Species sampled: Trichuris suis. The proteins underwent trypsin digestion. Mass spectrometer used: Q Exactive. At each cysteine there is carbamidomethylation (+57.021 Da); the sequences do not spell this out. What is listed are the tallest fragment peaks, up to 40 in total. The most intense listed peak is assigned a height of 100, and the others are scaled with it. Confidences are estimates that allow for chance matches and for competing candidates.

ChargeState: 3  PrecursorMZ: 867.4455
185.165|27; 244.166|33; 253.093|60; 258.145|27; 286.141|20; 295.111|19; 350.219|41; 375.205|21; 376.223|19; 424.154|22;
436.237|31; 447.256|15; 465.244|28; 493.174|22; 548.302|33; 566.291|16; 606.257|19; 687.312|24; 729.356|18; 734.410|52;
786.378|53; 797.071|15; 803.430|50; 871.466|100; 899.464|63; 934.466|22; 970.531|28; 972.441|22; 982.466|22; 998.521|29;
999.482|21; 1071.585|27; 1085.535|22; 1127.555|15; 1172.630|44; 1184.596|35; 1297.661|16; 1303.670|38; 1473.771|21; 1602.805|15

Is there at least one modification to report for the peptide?
Negative.

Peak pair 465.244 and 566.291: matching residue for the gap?
The spacing of 101.047 matches threonine (T), whose residue mass is 101.048.

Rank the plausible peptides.
VIHDTYGIVEGLMTTVHSVTATQK
Certainty: 0.90

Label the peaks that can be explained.
m/z 376.223: y3
m/z 447.256: y4
m/z 548.302: y5
m/z 734.410: y7
m/z 871.466: y8
m/z 436.237: y8++
m/z 970.531: y9
m/z 1071.585: y10
m/z 1172.630: y11
m/z 1303.670: y12
m/z 1473.771: y14
m/z 1602.805: y15
m/z 350.219: b3
m/z 465.244: b4
m/z 566.291: b5
m/z 729.356: b6
m/z 786.378: b7
m/z 899.464: b8
m/z 998.521: b9
m/z 1127.555: b10
m/z 1184.596: b11
m/z 1297.661: b12
m/z 258.145: y2-NH3
m/z 185.165: a2
m/z 253.093: internal HD
m/z 286.141: internal VEG

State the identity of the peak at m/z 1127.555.
The identity of the m/z 1127.555 peak is b10: the first 10 residues (VIHDTYGIVE), charge 1+.

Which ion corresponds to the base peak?
For m/z 871.466, the assignment is y8: the last 8 residues (HSVTATQK), charge 1+.